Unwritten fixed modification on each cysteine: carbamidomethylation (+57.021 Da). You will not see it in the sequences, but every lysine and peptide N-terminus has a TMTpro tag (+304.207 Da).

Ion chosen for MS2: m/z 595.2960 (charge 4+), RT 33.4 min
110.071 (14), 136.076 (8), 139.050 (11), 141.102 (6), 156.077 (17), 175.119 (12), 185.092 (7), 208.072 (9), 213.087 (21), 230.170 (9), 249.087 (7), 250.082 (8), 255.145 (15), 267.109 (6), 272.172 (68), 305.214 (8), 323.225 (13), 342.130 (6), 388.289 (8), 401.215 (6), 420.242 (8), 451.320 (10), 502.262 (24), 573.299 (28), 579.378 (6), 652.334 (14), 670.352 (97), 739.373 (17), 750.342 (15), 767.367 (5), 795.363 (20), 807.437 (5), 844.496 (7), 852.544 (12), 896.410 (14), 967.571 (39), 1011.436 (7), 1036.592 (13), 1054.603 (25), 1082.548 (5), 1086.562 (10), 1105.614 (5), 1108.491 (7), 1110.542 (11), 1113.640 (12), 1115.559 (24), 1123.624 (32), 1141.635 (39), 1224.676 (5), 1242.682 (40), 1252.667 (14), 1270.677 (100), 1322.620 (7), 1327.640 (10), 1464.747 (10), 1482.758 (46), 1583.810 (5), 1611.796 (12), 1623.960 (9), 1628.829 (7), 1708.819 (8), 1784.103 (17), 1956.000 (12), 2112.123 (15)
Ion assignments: [(175.12, "y1"), (272.17, "y2"), (401.22, "y3"), (502.26, "y4"), (573.30, "y5"), (670.35, "y6"), (767.37, "y7"), (896.41, "y8"), (1011.44, "y9"), (1108.49, "y10"), (420.24, "b1"), (852.54, "b2"), (967.57, "b3"), (1054.60, "b4"), (1141.64, "b5"), (1270.68, "b6"), (1482.76, "b8"), (1611.80, "b9"), (1708.82, "b10"), (255.15, "y2-NH3"), (750.34, "y7-NH3"), (1036.59, "b4-H2O"), (1123.62, "b5-H2O"), (1252.67, "b6-H2O"), (1464.75, "b8-H2O"), (1113.64, "a5"), (1242.68, "a6"), (1583.81, "a9"), (185.09, "internal PD-CO"), (213.09, "internal PD"), (342.13, "internal EPD"), (305.21, "intact tag")]
Peptide call: DKDSSEPDEN(-nh3)PATEPR - 90%
Modified residues: ammonia loss on N10; Formula: C87[13C]14H158N22[15N]4O39; Error: +0.8 ppm; Bond coverage: 15 of 15

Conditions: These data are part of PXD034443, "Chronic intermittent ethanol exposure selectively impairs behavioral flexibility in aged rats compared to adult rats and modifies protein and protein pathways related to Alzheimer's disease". Species: Rattus norvegicus. Experimental condition: material: hippocampus; time: young adult (8 weeks old at start); tmt mix: ethanol gavage and water gavage rats; fraction: 10. Protein digestion was performed with trypsin. MS/MS acquired on Q Exactive HF.